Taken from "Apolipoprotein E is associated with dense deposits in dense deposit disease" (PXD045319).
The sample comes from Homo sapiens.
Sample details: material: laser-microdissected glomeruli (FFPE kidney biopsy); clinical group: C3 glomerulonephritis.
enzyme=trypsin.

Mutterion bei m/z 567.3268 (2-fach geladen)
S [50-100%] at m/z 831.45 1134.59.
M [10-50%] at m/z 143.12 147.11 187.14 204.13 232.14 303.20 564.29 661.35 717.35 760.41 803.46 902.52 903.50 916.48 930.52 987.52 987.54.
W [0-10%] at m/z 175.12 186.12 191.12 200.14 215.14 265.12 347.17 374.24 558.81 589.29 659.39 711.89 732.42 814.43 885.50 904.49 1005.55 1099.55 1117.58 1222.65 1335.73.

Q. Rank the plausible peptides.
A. RPYFPVAVGK
Match confidence: confident

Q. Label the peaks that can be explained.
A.
- b7+, 831.45
- y2+, 204.13
- b6+, 760.41
- a8+, 902.52
- b8+, 930.52
- a7+, 803.46
- y1+, 147.11
- b4+, 564.29
- b5+, 661.35
- b9+, 987.54
- y3+, 303.20
- a6+, 732.42
- y2-H2O+, 186.12
- y4+, 374.24
- b7-NH3+, 814.43

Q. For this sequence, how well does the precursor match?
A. The calculated m/z comes out at 567.3269, for an error of -0.2 ppm.